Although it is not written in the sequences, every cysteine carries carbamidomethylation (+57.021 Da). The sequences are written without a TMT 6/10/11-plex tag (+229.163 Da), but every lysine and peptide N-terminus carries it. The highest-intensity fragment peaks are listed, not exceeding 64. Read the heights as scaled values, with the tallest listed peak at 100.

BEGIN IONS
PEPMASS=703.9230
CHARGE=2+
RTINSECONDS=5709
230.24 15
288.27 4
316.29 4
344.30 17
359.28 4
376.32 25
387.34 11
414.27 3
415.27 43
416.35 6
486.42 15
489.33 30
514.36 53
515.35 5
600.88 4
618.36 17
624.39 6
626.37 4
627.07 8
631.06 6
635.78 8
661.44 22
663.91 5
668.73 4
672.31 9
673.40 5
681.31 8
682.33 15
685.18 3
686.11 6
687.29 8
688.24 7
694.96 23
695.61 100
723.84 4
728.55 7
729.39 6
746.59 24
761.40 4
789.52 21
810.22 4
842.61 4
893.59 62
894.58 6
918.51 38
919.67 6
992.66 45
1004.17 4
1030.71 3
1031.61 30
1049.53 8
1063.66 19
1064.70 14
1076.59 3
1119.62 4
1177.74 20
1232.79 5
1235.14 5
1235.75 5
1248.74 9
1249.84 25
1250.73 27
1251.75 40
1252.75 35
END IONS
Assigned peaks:
y1 +K 376.32
y2 +L 489.33
y3 +E 618.36
y4 +Q 746.59
y5 +F 893.59
y6 +V 992.66
y7 +A 1063.66
b1 +N 344.30
b2 +A 415.27
b3 +V 514.36
b4 +F 661.44
b5 +Q 789.52
b6 +E 918.51
b7 +L 1031.61
y1-NH3 359.28
y4-H2O 728.55
a1 316.29
a2 387.34
a3 486.42
p-H2O++ 694.96
b2 isotope 416.35
b3 isotope 515.35
y5 isotope 894.58
b6 isotope 919.67
y7 isotope 1064.70
Shortlist:
#1 NAVFQELK (confident)
PTMs: only the fixed ones
Calculated monoisotopic mass: 1405.8335 Da
Error: -1.5 ppm
Intensity explained: 55%
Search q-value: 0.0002
Measured neutral mass: 1405.831 Da
Order not shown by the fragments: none

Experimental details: The biological source of the sample is Homo sapiens. Peptides were generated by digestion with trypsin. The spectra come from Orbitrap Fusion Lumos, and fragmentation was by CID. Fragment m/z values are accurate only to about 0.5.